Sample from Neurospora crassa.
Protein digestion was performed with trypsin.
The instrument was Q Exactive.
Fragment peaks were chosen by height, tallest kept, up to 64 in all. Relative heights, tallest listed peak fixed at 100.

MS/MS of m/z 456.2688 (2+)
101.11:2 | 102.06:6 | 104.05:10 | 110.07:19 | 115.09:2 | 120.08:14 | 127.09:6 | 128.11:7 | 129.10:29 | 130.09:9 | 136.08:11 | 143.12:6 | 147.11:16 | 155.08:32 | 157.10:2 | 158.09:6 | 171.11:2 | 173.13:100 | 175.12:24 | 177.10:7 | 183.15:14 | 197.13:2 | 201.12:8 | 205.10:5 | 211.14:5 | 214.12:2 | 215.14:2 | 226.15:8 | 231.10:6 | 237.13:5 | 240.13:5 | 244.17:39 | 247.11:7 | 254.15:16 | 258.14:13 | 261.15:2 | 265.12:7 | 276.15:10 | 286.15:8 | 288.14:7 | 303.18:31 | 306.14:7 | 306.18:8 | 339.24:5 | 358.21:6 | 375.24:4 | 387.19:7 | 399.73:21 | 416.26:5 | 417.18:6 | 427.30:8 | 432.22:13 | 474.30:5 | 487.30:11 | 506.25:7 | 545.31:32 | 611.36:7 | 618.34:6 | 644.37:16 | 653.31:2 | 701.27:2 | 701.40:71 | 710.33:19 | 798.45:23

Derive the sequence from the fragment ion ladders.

Neutral mass 910.523 Da (precursor m/z 456.2688, 2+).

The y ions, taken from the C-terminus, build up from water plus a proton (19.018):
y1 175.12: +156.10 = R
y2 303.18: +128.06 = Q
y3 432.22: +129.04 = E
y4 545.31: +113.09 = L/I
y5 644.37: +99.06 = V
y6 701.40: +57.03 = G
y7 798.45: +97.05 = P
Gap between the last y ion and the whole peptide (MH+): 113.08 = L/I

So the match is IPGVIEQR, and its mass works out to 910.524 Da. Telling L from I takes more than these masses.

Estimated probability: 0.99
Fragment annotation: 102.06 = Imm-E; 158.09 = y1-NH3; 175.12 = y1; 183.15 = a2; 211.14 = b2; 254.15 = internal PGV; 286.15 = y2-NH3; 303.18 = y2; 399.73 = y7 2+; 432.22 = y3; 545.31 = y4; 644.37 = y5; 701.40 = y6; 798.45 = y7